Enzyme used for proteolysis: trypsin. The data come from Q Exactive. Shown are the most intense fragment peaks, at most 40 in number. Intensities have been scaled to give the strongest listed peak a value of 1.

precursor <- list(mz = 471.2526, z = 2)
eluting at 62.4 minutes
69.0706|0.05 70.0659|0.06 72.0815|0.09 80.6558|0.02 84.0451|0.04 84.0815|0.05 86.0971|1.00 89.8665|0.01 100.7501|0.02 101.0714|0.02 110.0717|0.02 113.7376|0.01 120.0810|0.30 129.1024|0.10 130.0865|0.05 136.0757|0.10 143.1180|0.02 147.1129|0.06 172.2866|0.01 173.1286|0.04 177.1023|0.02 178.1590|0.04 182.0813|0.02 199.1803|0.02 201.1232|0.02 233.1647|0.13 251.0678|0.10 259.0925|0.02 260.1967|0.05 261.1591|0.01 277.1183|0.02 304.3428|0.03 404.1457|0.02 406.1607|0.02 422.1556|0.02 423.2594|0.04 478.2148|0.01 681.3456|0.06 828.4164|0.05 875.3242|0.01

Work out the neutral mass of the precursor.
Using (m/z − 1.00728) × 2, the mass is 940.491 Da.

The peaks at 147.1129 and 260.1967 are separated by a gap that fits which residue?
For a gap of 113.0838, the match is leucine or isoleucine (L/I), with residue mass 113.0841.

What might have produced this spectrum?
IFEEYLK
How sure: 95%

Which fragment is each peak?
147.1129: y1
260.1967: y2
423.2594: y3
681.3456: y5
828.4164: y6
261.1591: b2
129.1024: y1-H2O
130.0865: y1-NH3
233.1647: a2
259.0925: int. EE
277.1183: int. FE
404.1457: int. EEY-H2O
406.1607: int. FEE
422.1556: int. EEY
84.0451: immonium E-H2O
84.0815: immonium K-NH3
86.0971: immonium L/I
120.0810: immonium F
136.0757: immonium Y

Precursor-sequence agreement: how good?
Error +0.1 ppm vs. calculated m/z 471.2526.